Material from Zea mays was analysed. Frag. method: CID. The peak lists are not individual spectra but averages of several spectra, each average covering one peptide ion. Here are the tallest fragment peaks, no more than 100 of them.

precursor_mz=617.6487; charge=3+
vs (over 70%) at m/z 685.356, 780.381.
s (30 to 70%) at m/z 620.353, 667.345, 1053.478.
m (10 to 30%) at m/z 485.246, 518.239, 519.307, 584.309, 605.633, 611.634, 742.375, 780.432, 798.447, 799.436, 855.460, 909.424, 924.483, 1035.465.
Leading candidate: LAHYVTIGSEC[Carbamidomethyl]TTSLAK
Match confidence: 99%
Next best: none close
Mods: carbamidomethylation on C11; Calculated monoisotopic mass: 1849.9244 Da; Matched intensity: 93%; Residues whose order the peaks leave open: L1-Y4, T13-K17
Ions assigned:
485.246,b4
518.239,y10-18^2+
519.307,y5
584.309,b5
611.634,precursor-18^3+
620.353,y6
667.345,b6-18
685.356,b6
780.381,y7
780.432,b7-18
798.447,b7
855.460,b8
909.424,y8
924.483,b9-18
1035.465,y10-18
1053.478,y10